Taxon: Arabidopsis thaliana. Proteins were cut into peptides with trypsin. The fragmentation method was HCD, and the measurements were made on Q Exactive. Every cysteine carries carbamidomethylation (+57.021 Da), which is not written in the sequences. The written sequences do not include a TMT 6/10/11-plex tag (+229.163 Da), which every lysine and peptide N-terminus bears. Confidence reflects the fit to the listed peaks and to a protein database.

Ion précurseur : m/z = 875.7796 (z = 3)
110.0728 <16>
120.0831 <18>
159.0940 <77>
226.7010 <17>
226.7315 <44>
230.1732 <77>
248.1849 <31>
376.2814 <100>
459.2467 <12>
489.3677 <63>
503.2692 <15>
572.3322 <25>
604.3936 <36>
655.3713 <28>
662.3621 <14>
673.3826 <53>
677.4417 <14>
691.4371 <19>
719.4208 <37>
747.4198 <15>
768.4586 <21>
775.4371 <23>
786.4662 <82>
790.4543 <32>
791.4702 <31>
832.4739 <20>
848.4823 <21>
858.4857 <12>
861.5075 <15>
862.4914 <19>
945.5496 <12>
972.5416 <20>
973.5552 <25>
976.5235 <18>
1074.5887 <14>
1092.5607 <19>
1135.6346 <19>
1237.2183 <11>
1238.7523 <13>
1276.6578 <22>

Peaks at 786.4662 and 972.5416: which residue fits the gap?
Gap of 186.0754 observed, consistent with residue mass 186.0793 for tryptophan (W).

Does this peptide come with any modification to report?
No modification to report.

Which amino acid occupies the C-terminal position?
Lysine (K).

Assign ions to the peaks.
376.2814 = y(1)+ +K | 489.3677 = y(2)+ +I | 604.3936 = y(3)+ +D | 719.4208 = y(4)+ +D | 790.4543 = y(5)+ +A | 861.5075 = y(6)+ +A | 976.5235 = y(7)+ +D | 459.2467 = b(2)+ +DN | 572.3322 = b(3)+ +L | 673.3826 = b(4)+ +T | 786.4662 = b(5)+ +L | 972.5416 = b(6)+ +W | 655.3713 = b(4)-H2O+ | 768.4586 = b(5)-H2O+ | 159.0940 = immonium W | 230.1732 = whole tag | 791.4702 = y(5)+ iso1

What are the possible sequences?
DNLTLWTSDMQDDAADDIK
Certainty: 99%

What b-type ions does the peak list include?
b2, b3, b4, b5 and b6.

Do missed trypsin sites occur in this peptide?
Missed sites: 0.

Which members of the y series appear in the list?
y1, y2, y3, y4, y5, y6 and y7.